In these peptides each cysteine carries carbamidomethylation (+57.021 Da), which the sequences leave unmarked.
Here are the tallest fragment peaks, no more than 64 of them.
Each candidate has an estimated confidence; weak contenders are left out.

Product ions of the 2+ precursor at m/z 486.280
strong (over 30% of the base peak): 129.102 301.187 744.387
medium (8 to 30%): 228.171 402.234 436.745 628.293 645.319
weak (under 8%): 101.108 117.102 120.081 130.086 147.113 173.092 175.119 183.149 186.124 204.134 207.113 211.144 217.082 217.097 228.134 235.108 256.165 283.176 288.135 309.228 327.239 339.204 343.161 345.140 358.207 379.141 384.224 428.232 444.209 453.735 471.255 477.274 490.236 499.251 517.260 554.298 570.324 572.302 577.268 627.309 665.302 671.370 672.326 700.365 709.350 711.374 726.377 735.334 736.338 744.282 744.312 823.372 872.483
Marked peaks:
| m/z | ion |
|---|---|
| 147.113 | y1 +K |
| 204.134 | y2 +G |
| 301.187 | y3 +P |
| 402.234 | y4 +T |
| 517.260 | y5 +D |
| 645.319 | y6 +Q |
| 744.387 | y7 +V |
| 872.483 | y8 +K |
| 436.745 | y8 2+ |
| 228.171 | b2 +VK |
| 327.239 | b3 +V |
| 570.324 | b5 +QD |
| 671.370 | b6 +T |
| 129.102 | y1-H2O |
| 130.086 | y1-NH3 |
| 186.124 | y2-H2O |
| 283.176 | y3-H2O |
| 384.224 | y4-H2O |
| 499.251 | y5-H2O |
| 627.309 | y6-H2O |
| 628.293 | y6-NH3 |
| 726.377 | y7-H2O |
| 428.232 | y8-NH3 2+ |
| 211.144 | b2-NH3 |
| 309.228 | b3-H2O |
| 477.274 | prec-H2O 2+ |
| 217.082 | internal-DT |
| 228.134 | internal-VQ |
| 343.161 | internal-VQD |
| 345.140 | internal-QDT |
| 444.209 | internal-VQDT |
| 471.255 | internal-KVQD |
| 101.108 | imm. K |
Candidate: VKVQDTPGK (high, 99%)
PTMs: none
Matched intensity: 86%
Bond coverage: 8 of 8
Precursor neutral mass: 970.545 Da
Order not fixed by the main ion series: none

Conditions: Sample species: Homo sapiens. Sample conditions: material: right atrium biopsy; clinical group: mitral valve regurgitation; fraction: 1. Proteins were cut into peptides with trypsin. Tandem mass spectra were obtained on Q Exactive by means of HCD fragmentation.